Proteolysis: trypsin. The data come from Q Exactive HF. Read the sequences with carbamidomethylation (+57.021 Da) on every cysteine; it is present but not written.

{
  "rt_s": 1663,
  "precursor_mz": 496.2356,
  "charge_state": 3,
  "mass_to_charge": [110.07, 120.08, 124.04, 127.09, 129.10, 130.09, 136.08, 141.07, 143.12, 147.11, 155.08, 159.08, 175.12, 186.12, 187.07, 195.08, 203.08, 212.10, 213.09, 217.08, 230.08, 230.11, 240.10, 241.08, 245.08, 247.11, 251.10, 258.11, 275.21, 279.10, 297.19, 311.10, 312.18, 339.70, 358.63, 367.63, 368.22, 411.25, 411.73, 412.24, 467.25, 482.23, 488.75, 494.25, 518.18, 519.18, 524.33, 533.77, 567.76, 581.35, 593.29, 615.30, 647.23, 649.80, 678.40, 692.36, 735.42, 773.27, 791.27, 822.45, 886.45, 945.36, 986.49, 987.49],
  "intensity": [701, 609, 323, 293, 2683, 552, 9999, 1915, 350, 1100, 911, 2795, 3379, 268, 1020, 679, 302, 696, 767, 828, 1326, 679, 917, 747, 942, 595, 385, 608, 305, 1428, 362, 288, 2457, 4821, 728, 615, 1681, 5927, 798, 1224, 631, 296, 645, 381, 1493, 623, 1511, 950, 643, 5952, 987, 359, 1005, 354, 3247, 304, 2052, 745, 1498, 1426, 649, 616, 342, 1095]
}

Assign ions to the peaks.
110.07 is imm. H, 127.09 is int. GP-CO, 136.08 is imm. Y, 155.08 is int. GP, 175.12 is y1, 212.10 is int. GPG, 217.08 is int. ES, 230.11 is a2, 240.10 is b2-H2O, 241.08 is b2-NH3, 245.08 is int. DE, 251.10 is int. YD-CO, 258.11 is b2, 279.10 is int. YD, 312.18 is y2, 339.70 is y6++, 368.22 is y7++, 411.25 is y3, 411.73 is y8++, 467.25 is y9-H2O++, 518.18 is b4-H2O, 524.33 is y4, 533.77 is y10++, 581.35 is y5, 615.30 is y11++, 647.23 is b5-H2O, 678.40 is y6, 735.42 is y7, 822.45 is y8, 945.36 is b9-H2O

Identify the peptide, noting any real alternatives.
QEYDESGPGIVHR (99%)

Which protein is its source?
Actin (100116889, A0A7M7LIZ1), residues 361 to 373 (shared; other genes: 1).

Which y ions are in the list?
y1, y2, y3, y4, y5, y6, y7, y8, y10 and y11.

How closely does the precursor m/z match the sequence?
The m/z calculates to 496.2355, so the error is +0.1 ppm.